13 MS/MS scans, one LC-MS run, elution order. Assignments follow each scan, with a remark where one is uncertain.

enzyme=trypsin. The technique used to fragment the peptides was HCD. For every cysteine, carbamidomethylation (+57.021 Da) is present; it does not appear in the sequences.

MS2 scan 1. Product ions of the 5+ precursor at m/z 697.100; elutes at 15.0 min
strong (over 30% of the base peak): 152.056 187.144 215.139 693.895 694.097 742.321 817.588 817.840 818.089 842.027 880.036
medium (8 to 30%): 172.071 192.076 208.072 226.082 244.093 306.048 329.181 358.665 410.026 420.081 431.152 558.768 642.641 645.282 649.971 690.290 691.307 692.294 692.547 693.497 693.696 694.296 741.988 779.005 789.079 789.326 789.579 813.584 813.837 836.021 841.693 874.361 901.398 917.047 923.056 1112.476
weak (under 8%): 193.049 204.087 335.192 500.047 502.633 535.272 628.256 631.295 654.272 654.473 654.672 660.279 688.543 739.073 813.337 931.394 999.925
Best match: TLNGGSDAQDGNQPQHNGESNEDSKDNHEASTK, 0.90
Chemical formula: C135H209N47O62
Calculated mass: 3480.4646 Da
Peak identities: [(187.144, "a2"), (215.139, "b2"), (329.181, "b3"), (335.192, "y3"), (535.272, "y5"), (558.768, "y10(2+)"), (628.256, "b7-NH3"), (645.282, "b7"), (654.272, "y31(5+)"), (654.473, "y31(5+) 13C"), (654.672, "y31(5+) 13C2"), (693.497, "p-H2O(5+)"), (693.696, "p-NH3(5+)"), (693.895, "p-NH3(5+) 13C"), (694.097, "p-NH3(5+) 13C2"), (694.296, "p-NH3(5+) 13C3"), (741.988, "y20(3+)"), (742.321, "y20(3+) 13C"), (841.693, "y23(3+)"), (842.027, "y23(3+) 13C"), (880.036, "y24(3+)"), (901.398, "y8"), (931.394, "y17(2+)"), (999.925, "y18(2+)"), (1112.476, "y20(2+)")]

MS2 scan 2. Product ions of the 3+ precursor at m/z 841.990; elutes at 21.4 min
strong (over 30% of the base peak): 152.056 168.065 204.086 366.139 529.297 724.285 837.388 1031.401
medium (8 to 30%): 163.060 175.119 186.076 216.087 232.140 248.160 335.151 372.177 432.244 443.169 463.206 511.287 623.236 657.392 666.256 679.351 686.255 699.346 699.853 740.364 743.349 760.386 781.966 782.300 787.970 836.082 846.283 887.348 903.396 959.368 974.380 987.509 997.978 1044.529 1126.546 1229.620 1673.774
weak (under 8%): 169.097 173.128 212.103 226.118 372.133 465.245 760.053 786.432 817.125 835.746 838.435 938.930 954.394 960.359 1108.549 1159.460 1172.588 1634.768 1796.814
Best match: WKCDGDHDCADGSDEKDCTPR, 0.40; else anything else, 0.60
Peak identities: [(175.119, "y1"), (623.236, "b10(2+)"), (959.368, "y17-NH3(2+)")]
Likely interfering peptide: KTGSPGGPGVSGGSPAGGAGGGSSGLPPSTK, 3+, precursor 841.75. Ions: y2 248.160, y4 432.244, y5 529.297, y8 786.432, y11 987.509, y12 1044.529, b14 1126.546, y14 1172.588, y15 1229.620

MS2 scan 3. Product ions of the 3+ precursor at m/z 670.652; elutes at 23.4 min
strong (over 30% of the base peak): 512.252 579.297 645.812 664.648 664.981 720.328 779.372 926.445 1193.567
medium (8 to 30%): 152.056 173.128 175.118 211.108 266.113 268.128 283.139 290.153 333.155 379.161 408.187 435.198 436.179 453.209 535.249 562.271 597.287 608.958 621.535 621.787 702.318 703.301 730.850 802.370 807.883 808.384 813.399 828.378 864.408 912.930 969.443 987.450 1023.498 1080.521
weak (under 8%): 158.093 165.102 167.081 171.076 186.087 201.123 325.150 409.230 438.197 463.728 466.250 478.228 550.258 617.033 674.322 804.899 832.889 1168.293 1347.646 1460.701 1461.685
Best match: ANFRCAM[+15.9949]NSLPDIEEVK, 0.80; else anything else, 0.20
Peak identities: [(158.093, "a2"), (186.087, "b2"), (325.150, "b5(2+)"), (333.155, "b3"), (608.958, "y15(3+)"), (645.812, "y11(2+)"), (664.648, "p-H2O(3+)"), (664.981, "p-NH3(3+)"), (702.318, "b6-H2O"), (703.301, "b6-NH3"), (720.328, "b6"), (912.930, "y15(2+)")]

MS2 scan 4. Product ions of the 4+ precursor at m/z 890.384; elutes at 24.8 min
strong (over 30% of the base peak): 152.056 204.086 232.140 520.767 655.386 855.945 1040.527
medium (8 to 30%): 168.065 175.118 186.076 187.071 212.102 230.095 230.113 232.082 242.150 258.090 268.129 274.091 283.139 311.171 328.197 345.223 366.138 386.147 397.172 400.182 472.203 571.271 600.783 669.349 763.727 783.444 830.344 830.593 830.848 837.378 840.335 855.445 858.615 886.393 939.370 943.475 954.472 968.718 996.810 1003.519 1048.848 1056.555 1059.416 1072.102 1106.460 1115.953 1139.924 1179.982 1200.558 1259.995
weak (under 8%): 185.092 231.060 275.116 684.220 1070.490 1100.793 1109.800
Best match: GALPCECHPTGATGPHCSPEGGQCPCQPNVIGR, 0.90
Chemical formula: C143H224N48O49S5
Calculated mass: 3557.5115 Da
Peak identities: [(175.118, "y1"), (185.092, "SP internal"), (187.071, "EG internal"), (212.102, "PN internal"), (230.095, "PC-CO internal"), (230.113, "TGA internal"), (232.140, "y2"), (242.150, "b3"), (258.090, "PC internal"), (311.171, "PNV internal"), (328.197, "y6(2+)"), (345.223, "y3"), (386.147, "QCP internal"), (520.767, "y9(2+)"), (600.783, "y10(2+)"), (655.386, "y6"), (684.220, "PCECH internal"), (783.444, "y7"), (840.335, "b24(3+)"), (943.475, "y8"), (968.718, "b27(3+)"), (1040.527, "y9"), (1072.102, "b30(3+)"), (1106.460, "y30(3+)"), (1109.800, "b31(3+)"), (1115.953, "b22(2+)"), (1179.982, "b23(2+)"), (1200.558, "y10"), (1259.995, "b24(2+)")]

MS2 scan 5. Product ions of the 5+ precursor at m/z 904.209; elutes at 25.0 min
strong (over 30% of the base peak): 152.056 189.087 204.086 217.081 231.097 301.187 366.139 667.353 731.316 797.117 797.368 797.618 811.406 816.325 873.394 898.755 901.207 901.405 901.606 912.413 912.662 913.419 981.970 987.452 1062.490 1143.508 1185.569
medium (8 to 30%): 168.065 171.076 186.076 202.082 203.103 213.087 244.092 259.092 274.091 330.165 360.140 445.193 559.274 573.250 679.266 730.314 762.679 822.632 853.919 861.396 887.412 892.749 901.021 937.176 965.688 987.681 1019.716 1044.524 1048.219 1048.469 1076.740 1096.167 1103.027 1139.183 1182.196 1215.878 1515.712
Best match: no confident match

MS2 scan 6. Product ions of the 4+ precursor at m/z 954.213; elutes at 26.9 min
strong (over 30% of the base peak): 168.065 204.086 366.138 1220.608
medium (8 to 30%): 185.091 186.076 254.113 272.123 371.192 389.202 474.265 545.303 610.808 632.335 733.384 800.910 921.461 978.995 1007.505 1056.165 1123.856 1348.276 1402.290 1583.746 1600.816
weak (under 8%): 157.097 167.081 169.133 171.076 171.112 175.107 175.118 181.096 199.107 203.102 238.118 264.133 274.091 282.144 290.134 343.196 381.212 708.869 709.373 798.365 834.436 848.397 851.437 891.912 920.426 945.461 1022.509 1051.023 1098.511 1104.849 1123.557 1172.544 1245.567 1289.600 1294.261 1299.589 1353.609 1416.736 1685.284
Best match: TTSVPTSSTTSTATTSTTSGPGTTPSPVPTTSTTSAPTTR, 0.90
Chemical formula: C155H261N43O68
Calculated mass: 3812.8287 Da
Peak identities: [(171.112, "PT-CO internal"), (175.107, "a2"), (175.118, "y1"), (181.096, "PT-H2O internal"), (185.091, "b2-H2O"), (199.107, "PT internal"), (203.102, "b2"), (264.133, "PSP-H2O internal"), (272.123, "b3-H2O"), (282.144, "PSP internal"), (290.134, "b3"), (371.192, "b4-H2O"), (381.212, "PSPV internal"), (389.202, "b4"), (474.265, "y4"), (545.303, "y5"), (610.808, "y12(2+)"), (632.335, "y6"), (708.869, "y14(2+)"), (709.373, "y14(2+) 13C"), (733.384, "y7"), (800.910, "y16(2+)"), (834.436, "y8"), (851.437, "y17(2+)"), (921.461, "y9"), (978.995, "y20(2+)"), (1007.505, "y21(2+)"), (1022.509, "y10"), (1051.023, "y22(2+)"), (1123.557, "y11"), (1220.608, "y12"), (1416.736, "y14"), (1600.816, "y16")]

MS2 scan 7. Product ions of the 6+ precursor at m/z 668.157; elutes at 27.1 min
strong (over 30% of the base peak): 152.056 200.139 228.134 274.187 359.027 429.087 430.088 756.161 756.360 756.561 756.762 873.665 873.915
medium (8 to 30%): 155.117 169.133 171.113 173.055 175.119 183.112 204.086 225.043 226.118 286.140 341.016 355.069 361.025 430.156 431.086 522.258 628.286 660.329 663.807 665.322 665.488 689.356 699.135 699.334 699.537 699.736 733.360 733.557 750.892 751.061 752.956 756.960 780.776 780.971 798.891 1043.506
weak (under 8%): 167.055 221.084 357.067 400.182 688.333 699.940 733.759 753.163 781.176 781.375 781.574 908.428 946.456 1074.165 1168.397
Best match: NIDGIGDQEVIKPENGEHQDSTLKEDVPEQGKDDVR, 0.60; else anything else, 0.40
Peak identities: [(175.119, "y1"), (200.139, "a2"), (228.134, "b2"), (274.187, "y2"), (400.182, "b4"), (522.258, "y9(2+)"), (665.322, "p-NH3(6+)"), (665.488, "p-NH3(6+) 13C"), (689.356, "y6"), (946.456, "y8"), (1043.506, "y9")]

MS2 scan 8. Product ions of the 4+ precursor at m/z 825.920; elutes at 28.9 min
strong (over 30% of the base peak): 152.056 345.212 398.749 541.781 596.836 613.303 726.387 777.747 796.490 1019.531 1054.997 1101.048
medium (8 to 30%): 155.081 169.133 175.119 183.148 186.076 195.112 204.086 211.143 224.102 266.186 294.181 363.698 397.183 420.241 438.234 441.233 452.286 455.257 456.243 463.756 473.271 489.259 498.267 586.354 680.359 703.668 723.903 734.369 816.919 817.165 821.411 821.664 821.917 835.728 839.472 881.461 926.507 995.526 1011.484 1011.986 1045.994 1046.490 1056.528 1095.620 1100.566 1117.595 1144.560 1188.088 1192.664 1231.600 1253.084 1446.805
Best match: RGAAAADLLSSSPESQHGGTQSPGGGQPLLQPTK, 0.90
Chemical formula: C138H226N44O50
Calculated mass: 3299.6494 Da
Peak identities: [(155.081, "PG internal"), (183.148, "PL-CO internal"), (211.143, "PL internal"), (345.212, "y3"), (363.698, "b8(2+)"), (397.183, "PGGGQ internal"), (398.749, "y7(2+)"), (420.241, "b9(2+)"), (452.286, "QPLL internal"), (455.257, "y4-H2O"), (456.243, "y4-NH3"), (463.756, "b10(2+)"), (473.271, "y4"), (498.267, "b11-H2O(2+)"), (541.781, "b12-H2O(2+)"), (586.354, "y5"), (596.836, "y12(2+)"), (613.303, "b7"), (703.668, "b22(3+)"), (726.387, "b8"), (734.369, "y22(3+)"), (796.490, "y7"), (821.664, "p-NH3(4+)"), (821.917, "p-NH3(4+) 13C"), (835.728, "b27(3+)"), (839.472, "b9"), (926.507, "b10"), (995.526, "b11-H2O"), (1011.484, "b21(2+)"), (1011.986, "b21(2+) 13C"), (1045.994, "b22-H2O(2+)"), (1046.490, "b22-NH3(2+)"), (1054.997, "b22(2+)"), (1095.620, "y11"), (1100.566, "b12"), (1101.048, "y22(2+)"), (1144.560, "y23(2+)"), (1188.088, "y24(2+)"), (1192.664, "y12"), (1231.600, "y25(2+)"), (1253.084, "b27(2+)")]

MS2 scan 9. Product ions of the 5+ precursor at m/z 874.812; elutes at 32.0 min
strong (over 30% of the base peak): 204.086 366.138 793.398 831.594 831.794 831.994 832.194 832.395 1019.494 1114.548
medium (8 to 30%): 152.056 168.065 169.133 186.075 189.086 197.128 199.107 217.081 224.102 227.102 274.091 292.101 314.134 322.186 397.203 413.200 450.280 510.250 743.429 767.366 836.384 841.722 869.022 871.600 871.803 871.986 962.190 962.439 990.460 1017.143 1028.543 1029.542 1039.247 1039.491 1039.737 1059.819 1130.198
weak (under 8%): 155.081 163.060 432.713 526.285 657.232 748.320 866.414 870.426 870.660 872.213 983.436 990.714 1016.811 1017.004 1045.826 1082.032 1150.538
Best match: SEPVINNDNPLESNDEKEGQEATCSRPQIVPEPMDFRK, 0.90
Chemical formula: C182H289N53O68S2
Calculated mass: 4369.0227 Da
Peak identities: [(189.086, "a2"), (217.081, "b2"), (314.134, "b3"), (397.203, "y6(2+)"), (413.200, "b4"), (450.280, "y3"), (510.250, "y8(2+)"), (526.285, "b5"), (793.398, "y6"), (831.594, "y36(5+)"), (831.794, "y36(5+) 13C"), (831.994, "y36(5+) 13C2"), (832.194, "y36(5+) 13C3"), (983.436, "b9"), (1016.811, "y26(3+)"), (1017.143, "y26(3+) 13C"), (1019.494, "y8"), (1059.819, "y27(3+)")]

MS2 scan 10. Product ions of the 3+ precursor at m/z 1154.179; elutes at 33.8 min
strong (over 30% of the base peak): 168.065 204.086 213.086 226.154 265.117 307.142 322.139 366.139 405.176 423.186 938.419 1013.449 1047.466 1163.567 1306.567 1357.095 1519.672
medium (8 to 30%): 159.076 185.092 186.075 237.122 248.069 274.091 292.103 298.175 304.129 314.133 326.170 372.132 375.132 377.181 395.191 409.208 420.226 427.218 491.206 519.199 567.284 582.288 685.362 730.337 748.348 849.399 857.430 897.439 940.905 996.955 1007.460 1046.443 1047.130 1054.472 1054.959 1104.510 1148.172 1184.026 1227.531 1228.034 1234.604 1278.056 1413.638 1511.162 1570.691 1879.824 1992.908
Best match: TGYTPDITGTSCVDLNECNQAPKPCNFICK, 0.99
Chemical formula: C144H226N40O51S4
Calculated mass: 3459.5203 Da
Peak identities: [(159.076, "b2"), (185.092, "PD-CO internal"), (213.086, "PD internal"), (226.154, "PK internal"), (237.122, "YT-CO internal"), (248.069, "SC internal"), (265.117, "YT internal"), (304.129, "b3-H2O"), (307.142, "y2"), (314.133, "TPD internal"), (322.139, "b3"), (326.170, "PDI internal"), (372.132, "PCN internal"), (375.132, "CVD internal"), (395.191, "a4"), (405.176, "b4-H2O"), (420.226, "y3"), (423.186, "b4"), (427.218, "TPDI internal"), (519.199, "PCNF internal"), (582.288, "y9(2+)"), (730.337, "b7-H2O"), (748.348, "b7"), (849.399, "b8"), (938.419, "y7"), (996.955, "y16(2+)"), (1007.460, "b10"), (1047.130, "y27(3+)"), (1047.466, "y27(3+) 13C"), (1054.472, "y17(2+)"), (1148.172, "p-H2O(3+)"), (1163.567, "y9"), (1184.026, "y19(2+)"), (1227.531, "y20(2+)"), (1228.034, "y20(2+) 13C"), (1234.604, "y10"), (1278.056, "y21(2+)"), (1306.567, "y22(2+)"), (1357.095, "y23(2+)"), (1413.638, "y24(2+)"), (1511.162, "y26-NH3(2+)"), (1519.672, "y26(2+)"), (1879.824, "y15"), (1992.908, "y16")]

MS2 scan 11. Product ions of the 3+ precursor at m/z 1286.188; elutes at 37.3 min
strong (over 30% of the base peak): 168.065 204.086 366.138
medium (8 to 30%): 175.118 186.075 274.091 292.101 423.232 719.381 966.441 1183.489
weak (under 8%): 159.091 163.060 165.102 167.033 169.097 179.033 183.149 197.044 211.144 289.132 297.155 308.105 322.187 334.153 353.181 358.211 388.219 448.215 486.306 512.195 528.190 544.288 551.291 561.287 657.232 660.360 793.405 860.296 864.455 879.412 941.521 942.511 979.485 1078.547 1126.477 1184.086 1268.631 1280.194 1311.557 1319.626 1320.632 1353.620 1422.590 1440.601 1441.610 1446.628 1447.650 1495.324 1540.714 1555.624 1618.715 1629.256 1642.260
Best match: FCKPLFWVCDSVNDCGDNSDEQGCSCPAQTFR, 0.99
Chemical formula: C160H234N46O56S5
Calculated mass: 3855.5480 Da
Peak identities: [(159.091, "immonium W"), (175.118, "y1"), (297.155, "PAQ internal"), (308.105, "b2"), (322.187, "y2"), (358.211, "PLF internal"), (423.232, "y3"), (448.215, "AQTF internal"), (486.306, "KPLF internal"), (544.288, "PLFW internal"), (551.291, "y4"), (719.381, "y6"), (793.405, "b6"), (879.412, "y7"), (966.441, "y8"), (979.485, "b7"), (1078.547, "b8"), (1126.477, "y9"), (1183.489, "y10"), (1280.194, "p-H2O(3+)"), (1311.557, "y11"), (1353.620, "b10"), (1422.590, "y12-H2O"), (1440.601, "y12"), (1441.610, "y12 13C"), (1555.624, "y13")]

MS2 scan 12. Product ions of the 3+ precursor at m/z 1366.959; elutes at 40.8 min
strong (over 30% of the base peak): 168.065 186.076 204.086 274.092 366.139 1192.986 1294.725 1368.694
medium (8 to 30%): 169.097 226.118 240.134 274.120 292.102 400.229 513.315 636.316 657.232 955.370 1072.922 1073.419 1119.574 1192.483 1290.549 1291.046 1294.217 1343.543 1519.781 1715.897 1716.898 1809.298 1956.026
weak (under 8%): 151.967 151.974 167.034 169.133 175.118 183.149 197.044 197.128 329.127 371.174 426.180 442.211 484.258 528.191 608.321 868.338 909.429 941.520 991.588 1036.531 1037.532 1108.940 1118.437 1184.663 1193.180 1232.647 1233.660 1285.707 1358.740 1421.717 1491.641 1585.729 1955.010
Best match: LCPLPPACPLPGFVPVPAAPQAGQCCPQYSCACNTSR, 0.90
Chemical formula: C175H272N50O52S6
Calculated mass: 4097.8501 Da
Peak identities: [(175.118, "y1"), (274.120, "b2"), (371.174, "b3"), (484.258, "b4"), (868.338, "y7"), (909.429, "b8"), (955.370, "y8"), (1072.922, "y18(2+)"), (1073.419, "y18(2+) 13C"), (1118.437, "y9"), (1119.574, "b10"), (1192.483, "y21(2+)"), (1192.986, "y21(2+) 13C"), (1290.549, "y23(2+)"), (1291.046, "y23(2+) 13C"), (1343.543, "y11"), (1519.781, "b14"), (1715.897, "b16"), (1716.898, "b16 13C"), (1955.010, "b19"), (1956.026, "b19 13C")]

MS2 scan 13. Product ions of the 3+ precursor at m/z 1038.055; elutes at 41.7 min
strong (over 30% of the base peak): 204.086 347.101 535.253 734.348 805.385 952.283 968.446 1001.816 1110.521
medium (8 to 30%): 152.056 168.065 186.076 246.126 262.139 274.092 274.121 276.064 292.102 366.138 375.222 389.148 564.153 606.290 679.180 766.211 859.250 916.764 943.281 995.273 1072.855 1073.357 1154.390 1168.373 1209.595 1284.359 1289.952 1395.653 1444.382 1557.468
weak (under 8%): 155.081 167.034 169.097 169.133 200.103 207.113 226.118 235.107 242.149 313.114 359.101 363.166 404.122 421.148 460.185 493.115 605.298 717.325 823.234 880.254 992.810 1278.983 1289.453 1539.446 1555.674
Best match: DACGCDSGGDCECLCDAVAAYAQACLDK, 0.99
Chemical formula: C119H186N36O50S6
Calculated mass: 3111.1443 Da
Peak identities: [(200.103, "AQ internal"), (207.113, "AY-CO internal"), (235.107, "AY internal"), (242.149, "AVA internal"), (246.126, "CL-CO internal"), (262.139, "y2"), (274.121, "CL internal"), (276.064, "CD internal"), (347.101, "b3"), (363.166, "YAQ internal"), (375.222, "y3"), (389.148, "LCD internal"), (404.122, "b4"), (460.185, "LCDA internal"), (493.115, "CGCD internal"), (535.253, "y4"), (564.153, "b5"), (605.298, "y11(2+)"), (606.290, "y5"), (679.180, "b6"), (717.325, "y6-NH3"), (734.348, "y6"), (766.211, "b7"), (805.385, "y7"), (823.234, "b8"), (880.254, "b9"), (968.446, "y8"), (995.273, "b10"), (1110.521, "y10"), (1209.595, "y11"), (1284.359, "b12"), (1395.653, "y13"), (1444.382, "b13"), (1539.446, "b14-H2O"), (1555.674, "y14"), (1557.468, "b14")]